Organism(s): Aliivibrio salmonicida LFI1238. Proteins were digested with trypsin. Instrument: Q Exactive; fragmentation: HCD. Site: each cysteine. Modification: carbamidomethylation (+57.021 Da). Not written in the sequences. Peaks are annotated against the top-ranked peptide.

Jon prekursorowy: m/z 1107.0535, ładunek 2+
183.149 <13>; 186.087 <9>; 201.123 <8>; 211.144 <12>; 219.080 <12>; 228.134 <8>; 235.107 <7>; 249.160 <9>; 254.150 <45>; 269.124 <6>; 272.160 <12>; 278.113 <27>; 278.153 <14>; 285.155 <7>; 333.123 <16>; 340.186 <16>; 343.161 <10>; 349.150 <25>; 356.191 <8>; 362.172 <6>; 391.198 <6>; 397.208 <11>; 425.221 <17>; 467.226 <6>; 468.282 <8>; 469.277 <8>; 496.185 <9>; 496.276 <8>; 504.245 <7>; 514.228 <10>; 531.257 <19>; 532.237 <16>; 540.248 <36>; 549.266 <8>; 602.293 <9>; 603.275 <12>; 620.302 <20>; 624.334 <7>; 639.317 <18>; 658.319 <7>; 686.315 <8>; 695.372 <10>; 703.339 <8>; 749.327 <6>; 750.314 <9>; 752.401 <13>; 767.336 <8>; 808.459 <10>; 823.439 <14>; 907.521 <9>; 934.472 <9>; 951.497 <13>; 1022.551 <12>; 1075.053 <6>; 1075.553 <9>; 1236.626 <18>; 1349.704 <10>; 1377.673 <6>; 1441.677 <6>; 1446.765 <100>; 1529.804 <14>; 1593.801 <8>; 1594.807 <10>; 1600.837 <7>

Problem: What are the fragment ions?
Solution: 183.15 (internal PL-28), 186.09 (internal NA), 201.12 (internal SI), 211.14 (internal PL), 219.08 (internal AM[Oxidation]), 228.13 (internal VQ), 254.15 (b_3-18), 272.16 (b_3), 278.11 (internal YN), 278.15 (y_2), 285.16 (internal GVQ), 333.12 (internal NAM[Oxidation]), 340.19 (internal PLE), 349.15 (internal YNA), 356.19 (internal GVQA), 362.17 (internal VDF), 391.20 (internal IYN), 397.21 (internal PLEG), 425.22 (y_3), 496.19 (internal YNAM[Oxidation]), 496.28 (internal PLEGV), 531.26 (b_5-18), 532.24 (b_5-17), 540.25 (y_4), 549.27 (b_5), 602.29 (b_6-18), 603.28 (b_6-17), 620.30 (b_6), 624.33 (internal PLEGVQ), 639.32 (y_5), 703.34 (b_7-64), 749.33 (b_7-18), 750.31 (b_7-17), 752.40 (y_6), 767.34 (b_7), 823.44 (y_7), 934.47 (y_8-17), 951.50 (y_8), 1075.05 (precursor-64^2), 1075.55 (precursor-64^2 M+1), 1236.63 (y_11), 1349.70 (y_12), 1446.77 (y_13), 1529.80 (y_14-64), 1593.80 (y_14), 1594.81 (y_14 M+1), 1600.84 (y_15-64)

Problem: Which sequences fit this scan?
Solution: ASIYNAM[Oxidation]PLEGVQALVDFMK
Reliability: 99%
Other possibilities: nothing close

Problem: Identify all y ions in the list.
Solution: y2, y3, y4, y5, y6, y7, y8, y11, y12, y13 and y14.